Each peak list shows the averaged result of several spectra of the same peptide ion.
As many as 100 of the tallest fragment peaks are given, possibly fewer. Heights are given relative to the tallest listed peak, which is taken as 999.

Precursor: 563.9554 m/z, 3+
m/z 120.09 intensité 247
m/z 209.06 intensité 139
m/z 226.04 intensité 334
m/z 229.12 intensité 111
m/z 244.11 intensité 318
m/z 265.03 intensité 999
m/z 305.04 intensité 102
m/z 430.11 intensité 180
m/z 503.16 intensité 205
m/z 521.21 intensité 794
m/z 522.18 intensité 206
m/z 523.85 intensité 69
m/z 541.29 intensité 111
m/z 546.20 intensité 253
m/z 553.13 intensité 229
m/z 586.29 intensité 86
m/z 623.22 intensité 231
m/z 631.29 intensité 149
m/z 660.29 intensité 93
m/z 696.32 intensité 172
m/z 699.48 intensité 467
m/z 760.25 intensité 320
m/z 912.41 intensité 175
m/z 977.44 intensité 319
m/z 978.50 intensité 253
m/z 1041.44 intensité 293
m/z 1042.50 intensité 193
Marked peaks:
y5+	623.22
y6+	760.25
y9+	1041.44
y12++	699.48
y2-NH3+	229.12
b4-H2O+	503.16
b5-H2O+	631.29
b8-H2O+	912.41
a2+	265.03
b4+ or y9++	521.21
y9+ 13C	1042.50
Shortlist: {"EYLDKPALHETM(ox)VK": 0.90}
Mods: oxidation on M12
Share of listed intensity explained: 56%
Backbone bonds with an ion: 4 of 13
Order taken from the database: E1-Y2, L3-K5, P6-L8, E10-K14

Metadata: The biological source of the sample is Zea mays. Frag. method: HCD. The fragment scans are low resolution (about ±0.5 m/z).